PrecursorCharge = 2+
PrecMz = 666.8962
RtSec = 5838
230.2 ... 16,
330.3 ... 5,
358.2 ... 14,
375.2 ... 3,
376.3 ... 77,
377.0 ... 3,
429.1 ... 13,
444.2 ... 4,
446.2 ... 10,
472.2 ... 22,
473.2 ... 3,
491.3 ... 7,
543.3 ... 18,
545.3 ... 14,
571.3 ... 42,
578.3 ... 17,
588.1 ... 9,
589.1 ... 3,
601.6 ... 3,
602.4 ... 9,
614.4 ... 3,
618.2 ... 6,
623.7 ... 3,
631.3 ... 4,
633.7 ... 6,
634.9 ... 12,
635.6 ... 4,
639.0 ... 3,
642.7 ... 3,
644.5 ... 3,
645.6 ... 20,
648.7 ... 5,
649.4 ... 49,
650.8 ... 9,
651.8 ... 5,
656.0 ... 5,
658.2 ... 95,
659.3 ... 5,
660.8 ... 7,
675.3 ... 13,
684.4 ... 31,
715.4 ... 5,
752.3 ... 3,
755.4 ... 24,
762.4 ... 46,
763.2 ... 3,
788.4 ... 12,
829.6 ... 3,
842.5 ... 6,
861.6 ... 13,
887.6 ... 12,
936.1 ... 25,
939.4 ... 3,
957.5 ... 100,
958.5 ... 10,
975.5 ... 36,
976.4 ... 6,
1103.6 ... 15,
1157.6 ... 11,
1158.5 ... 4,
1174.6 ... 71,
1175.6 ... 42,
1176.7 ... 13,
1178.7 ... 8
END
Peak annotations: y1 at 376.3, y2 at 491.3, y3 at 578.3, y4 at 649.4, y5 at 762.4, y6 at 861.6, y7 at 975.5, b1 at 358.2, b2 at 472.2, b3 at 571.3, b4 at 684.4, b5 at 755.4, b6 at 842.5, b7 at 957.5, y4-H2O at 631.3, b7-H2O at 939.4, a1 at 330.3, a2 at 444.2, a3 at 543.3, precursor-H2O 2+ at 658.2, b7 iso1 at 958.5, y7 iso1 at 976.4
Peptide matches:
#1 [TMT6plex]-QNVIASDK[TMT6plex]: 0.99
Modifications: a TMT 6/10/11-plex tag on the N-terminus and a TMT 6/10/11-plex tag on K8 | Chemical formula: C52[13C]8H103N13[15N]2O18 | Precursor mass error: -2.7 ppm | Cleavages seen: 7 of 7 | Protein: Zinc transporter ZIP9 (Slc39a9, Q3KR82) | Location: 79-86 | Species: Rattus norvegicus | Neutral mass: 1331.778 Da | Residues the ladder does not order: none

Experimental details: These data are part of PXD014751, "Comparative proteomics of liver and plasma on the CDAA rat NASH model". The sample was prepared from Rattus norvegicus. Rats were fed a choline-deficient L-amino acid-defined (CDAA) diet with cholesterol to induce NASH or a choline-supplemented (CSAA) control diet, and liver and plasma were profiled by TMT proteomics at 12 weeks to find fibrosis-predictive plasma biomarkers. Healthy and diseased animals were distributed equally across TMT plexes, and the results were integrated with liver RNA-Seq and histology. Conditions of this sample: strain: Han Wistar (RjHan:WI); time: 12 weeks on diet; diet: CDAA and CSAA animals mixed in one TMT plex. Proteolysis: trypsin. Instrument and fragmentation method: Orbitrap Fusion Lumos, CID. Fragment masses are of low resolution, good to about 0.5 m/z.